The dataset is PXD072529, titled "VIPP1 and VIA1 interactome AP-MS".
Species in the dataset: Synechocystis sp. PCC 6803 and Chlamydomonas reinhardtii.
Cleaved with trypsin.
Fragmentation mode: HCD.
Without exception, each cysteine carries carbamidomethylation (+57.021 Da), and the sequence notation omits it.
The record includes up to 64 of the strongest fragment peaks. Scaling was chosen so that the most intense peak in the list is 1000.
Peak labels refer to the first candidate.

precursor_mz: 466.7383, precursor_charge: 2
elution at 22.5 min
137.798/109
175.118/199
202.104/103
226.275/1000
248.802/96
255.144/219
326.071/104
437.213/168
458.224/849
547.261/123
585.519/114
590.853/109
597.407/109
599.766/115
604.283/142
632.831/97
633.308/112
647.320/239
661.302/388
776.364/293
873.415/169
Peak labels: 175.118 -> y1+ +R | 647.320 -> y7+ | 776.364 -> y8+ +E | 547.261 -> b5+ | 604.283 -> b6+ +G | 661.302 -> b7+ +G | 255.144 -> y2-NH3+ | 633.308 -> a7+ | 458.224 -> precursor-NH3++
Peptide call: REGGFGGPR (0.99)
Modified residues: none | Elemental formula: C39H61N15O12 | Calculated mass: 931.4624 Da | Share of listed intensity explained: 53% | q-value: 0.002 | Protein's organism: Chlamydomonas reinhardtii | Neutral mass: 931.462 Da | Order not fixed by the main ion series: G3-F5